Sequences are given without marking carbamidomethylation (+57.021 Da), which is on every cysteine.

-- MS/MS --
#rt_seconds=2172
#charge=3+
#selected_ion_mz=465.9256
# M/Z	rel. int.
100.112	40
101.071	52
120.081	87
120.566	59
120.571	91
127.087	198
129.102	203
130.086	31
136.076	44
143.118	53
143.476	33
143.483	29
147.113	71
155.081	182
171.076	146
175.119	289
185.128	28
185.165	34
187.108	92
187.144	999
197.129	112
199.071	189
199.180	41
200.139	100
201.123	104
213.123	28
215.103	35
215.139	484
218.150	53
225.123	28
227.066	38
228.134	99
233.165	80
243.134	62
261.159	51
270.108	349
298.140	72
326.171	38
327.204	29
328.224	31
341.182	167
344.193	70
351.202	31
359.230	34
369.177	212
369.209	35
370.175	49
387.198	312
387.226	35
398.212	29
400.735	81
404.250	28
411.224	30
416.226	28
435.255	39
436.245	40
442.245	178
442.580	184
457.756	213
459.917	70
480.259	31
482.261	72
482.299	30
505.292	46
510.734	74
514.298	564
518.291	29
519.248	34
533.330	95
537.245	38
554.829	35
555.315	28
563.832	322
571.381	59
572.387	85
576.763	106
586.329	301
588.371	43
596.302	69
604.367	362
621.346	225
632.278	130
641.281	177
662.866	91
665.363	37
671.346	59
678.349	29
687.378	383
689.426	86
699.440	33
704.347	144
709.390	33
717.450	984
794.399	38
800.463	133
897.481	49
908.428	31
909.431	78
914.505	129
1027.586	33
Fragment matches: 127.087 is a2 | 155.081 is b2 | 175.119 is y1 | 270.108 is b3 | 327.204 is VLN internal | 341.182 is a4 | 344.193 is y6(2+) | 369.177 is b4 | 370.175 is y3-17 | 387.198 is y3 | 400.735 is y7(2+) | 457.756 is y8(2+) | 459.917 is prec-18(3+) | 482.261 is b5 | 505.292 is b10(2+) | 514.298 is y9(2+) | 554.829 is y10-18(2+) | 555.315 is y10-17(2+) | 563.832 is y10(2+) | 586.329 is y5 | 596.302 is b6 | 621.346 is y11(2+) | 687.378 is y6 | 709.390 is b7 | 800.463 is y7 | 897.481 is y8-17 | 914.505 is y8 | 1027.586 is y9
Putative peptide: [Delta:H(2)C(2)]-AGDVLNLTAKPDR (moderate)
Measured neutral mass: 1394.755 Da

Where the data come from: Proteolysis was carried out with trypsin. Spectrometer: Orbitrap Ascend.